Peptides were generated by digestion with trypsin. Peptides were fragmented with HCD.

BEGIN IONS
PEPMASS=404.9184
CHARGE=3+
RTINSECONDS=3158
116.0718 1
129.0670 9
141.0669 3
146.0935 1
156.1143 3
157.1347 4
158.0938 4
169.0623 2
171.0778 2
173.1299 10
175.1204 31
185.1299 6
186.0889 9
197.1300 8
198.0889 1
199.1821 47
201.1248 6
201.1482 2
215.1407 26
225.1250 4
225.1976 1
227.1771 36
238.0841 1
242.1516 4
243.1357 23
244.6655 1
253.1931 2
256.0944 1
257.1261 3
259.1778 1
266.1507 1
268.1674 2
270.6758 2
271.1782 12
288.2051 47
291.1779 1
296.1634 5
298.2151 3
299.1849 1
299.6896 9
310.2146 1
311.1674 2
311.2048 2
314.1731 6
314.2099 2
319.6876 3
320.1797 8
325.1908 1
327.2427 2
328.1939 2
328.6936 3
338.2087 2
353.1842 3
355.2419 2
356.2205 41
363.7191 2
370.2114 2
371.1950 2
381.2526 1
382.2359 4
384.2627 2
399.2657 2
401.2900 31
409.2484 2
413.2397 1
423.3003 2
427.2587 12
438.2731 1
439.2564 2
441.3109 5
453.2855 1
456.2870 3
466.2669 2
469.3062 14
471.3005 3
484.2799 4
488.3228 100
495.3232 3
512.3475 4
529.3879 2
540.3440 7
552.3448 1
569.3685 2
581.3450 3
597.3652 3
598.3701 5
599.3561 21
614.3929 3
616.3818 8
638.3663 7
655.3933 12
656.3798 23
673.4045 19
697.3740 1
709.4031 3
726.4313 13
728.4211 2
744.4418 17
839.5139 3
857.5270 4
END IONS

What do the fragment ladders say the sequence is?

At charge 3+, a precursor m/z of 404.9184 gives a neutral mass of 1211.733 Da.

y ladder (C-terminus first), start = water + proton (19.018):
y1 175.1204: +156.1026 = R
y2 288.2051: +113.0847 = L/I
y3 401.2900: +113.0849 = L/I
y4 488.3228: +87.0328 = S
y5 616.3818: +128.0590 = Q
y6 673.4045: +57.0227 = G
y7 744.4418: +71.0373 = A
y8 857.5270: +113.0852 = L/I
Gap between the last y ion and the whole peptide (MH+): 355.21 = an open gap

b-ion series, N-terminus onward, starting at 1.007 (a proton):
b2 227.1771: +226.1698 = maybe L/I + L/I
b3 356.2205: +129.0434 = E
b4 469.3062: +113.0857 = L/I
b5 540.3440: +71.0378 = A
b6 597.3652: +57.0212 = G

So far the sequence reads [gap 226.1698]ELAGQSLLR, with masses in place of the unread parts. L is written for L/I.

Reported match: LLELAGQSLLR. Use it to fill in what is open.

LL accounts for the 226.1698 gap (calc. 226.168).
Total: 1211.724 Da calculated, 1211.733 Da from the precursor.

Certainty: very strong, 99%
Marked peaks:
m/z 175.12: y1
m/z 288.21: y2
m/z 401.29: y3
m/z 201.15: y3^2+
m/z 488.32: y4
m/z 244.67: y4^2+
m/z 616.38: y5
m/z 673.40: y6
m/z 744.44: y7
m/z 857.53: y8
m/z 227.18: b2
m/z 356.22: b3
m/z 469.31: b4
m/z 540.34: b5
m/z 597.37: b6
m/z 158.09: y1-17
m/z 271.18: y2-17
m/z 384.26: y3-17
m/z 471.30: y4-17
m/z 598.37: y5-18
m/z 599.36: y5-17
m/z 299.69: y5-18^2+
m/z 655.39: y6-18
m/z 656.38: y6-17
m/z 328.69: y6-17^2+
m/z 726.43: y7-18
m/z 363.72: y7-18^2+
m/z 839.51: y8-18
m/z 338.21: b3-18
m/z 199.18: a2
m/z 441.31: a4
m/z 512.35: a5
m/z 569.37: a6
m/z 129.07: internal-AG
m/z 157.13: internal-LA-28
m/z 173.13: internal-SL-28
m/z 185.13: internal-LA
m/z 186.09: internal-GQ
m/z 201.12: internal-SL
m/z 215.14: internal-LE-28
m/z 225.13: internal-LE-18
m/z 242.15: internal-LAG
m/z 243.14: internal-LE
m/z 257.13: internal-AGQ
m/z 296.16: internal-ELA-18
m/z 314.17: internal-ELA
m/z 314.21: internal-SLL
m/z 370.21: internal-LAGQ
m/z 371.20: internal-ELAG
m/z 427.26: internal-LELA